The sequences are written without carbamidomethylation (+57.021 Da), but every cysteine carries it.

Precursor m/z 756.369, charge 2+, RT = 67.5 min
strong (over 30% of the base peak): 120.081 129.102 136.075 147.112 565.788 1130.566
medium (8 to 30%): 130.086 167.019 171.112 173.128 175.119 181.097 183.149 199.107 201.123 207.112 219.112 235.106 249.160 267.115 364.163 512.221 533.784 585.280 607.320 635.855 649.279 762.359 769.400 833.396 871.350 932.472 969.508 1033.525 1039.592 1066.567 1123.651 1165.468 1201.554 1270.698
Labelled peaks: 120.081 is imm(F), 129.102 is y1-18, 130.086 is y1-17, 147.112 is y1, 171.112 is internal VA, 173.128 is internal TV-28, 181.097 is internal PT-18, 199.107 is internal PT, 201.123 is internal TV, 207.112 is a2, 235.106 is b2, 364.163 is b3-18, 512.221 is y4, 533.784 is y10-64(2+), 565.788 is y10(2+), 585.280 is y5-64, 649.279 is y5, 762.359 is y6, 769.400 is y7-64, 833.396 is y7, 932.472 is y8, 1033.525 is y9, 1066.567 is y10-64, 1130.566 is y10
ID: FSFPTVALHSMM[Oxidation]K
ID confidence: 50%
Other candidates: FSFPTVALHSM[Oxidation]MK - 50%
Species: Homo sapiens

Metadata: Material from Homo sapiens was analysed. Sample conditions: run type: fraction series; strain: HEK293; material: cells; dose: 1 mg peptide; fraction: 06. Cleavage enzyme: trypsin. Fragmentation was done with HCD.